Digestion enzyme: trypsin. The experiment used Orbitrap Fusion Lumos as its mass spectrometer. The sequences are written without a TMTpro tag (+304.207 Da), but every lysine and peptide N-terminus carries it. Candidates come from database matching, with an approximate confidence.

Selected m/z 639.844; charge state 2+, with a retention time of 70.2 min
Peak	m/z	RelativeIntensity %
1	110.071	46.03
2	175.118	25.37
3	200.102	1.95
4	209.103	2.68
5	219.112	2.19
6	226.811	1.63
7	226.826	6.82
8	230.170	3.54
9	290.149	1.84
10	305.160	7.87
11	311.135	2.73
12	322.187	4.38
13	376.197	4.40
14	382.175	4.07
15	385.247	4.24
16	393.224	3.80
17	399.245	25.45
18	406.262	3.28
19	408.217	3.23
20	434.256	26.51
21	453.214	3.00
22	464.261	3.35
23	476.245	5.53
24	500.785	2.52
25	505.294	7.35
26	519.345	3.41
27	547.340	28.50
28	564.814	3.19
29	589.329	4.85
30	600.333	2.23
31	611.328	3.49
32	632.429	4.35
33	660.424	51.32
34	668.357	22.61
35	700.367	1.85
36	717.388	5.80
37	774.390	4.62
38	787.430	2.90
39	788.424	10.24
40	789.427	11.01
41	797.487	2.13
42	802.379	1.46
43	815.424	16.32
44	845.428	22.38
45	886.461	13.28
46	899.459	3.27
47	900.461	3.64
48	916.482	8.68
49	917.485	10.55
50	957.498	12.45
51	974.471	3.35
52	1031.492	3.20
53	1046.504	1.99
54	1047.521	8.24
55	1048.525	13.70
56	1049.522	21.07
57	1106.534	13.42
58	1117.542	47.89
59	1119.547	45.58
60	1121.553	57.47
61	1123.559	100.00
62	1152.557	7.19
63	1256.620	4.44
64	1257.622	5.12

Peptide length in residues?
Residues: 8.

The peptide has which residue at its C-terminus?
Arginine (R).

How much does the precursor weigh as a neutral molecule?
With 1.00728 as the proton mass, (m/z − 1.00728) × 2 = 1277.673 Da.

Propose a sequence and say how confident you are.
EAYFAAFR
Match confidence: very strong

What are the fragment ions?
175.118 is y1 | 322.187 is y2 | 393.224 is y3 | 464.261 is y4 | 611.328 is y5 | 774.390 is y6 | 845.428 is y7 | 434.256 is b1 | 505.294 is b2 | 668.357 is b3 | 815.424 is b4 | 886.461 is b5 | 957.498 is b6 | 305.160 is y2-NH3 | 376.197 is y3-NH3 | 406.262 is a1 | 787.430 is a4 | 290.149 is internal-FAA | 382.175 is internal-AYF | 453.214 is internal-AYFA
Apparently also in the isolation window: EILHAMQAQITAER [z=3] - 476.245 is y4 | 547.340 is b2 | 589.329 is y5 | 660.424 is b3 | 717.388 is y6 | 788.424 is y7 | 797.487 is b4 | 916.482 is y8 | 1047.521 is y9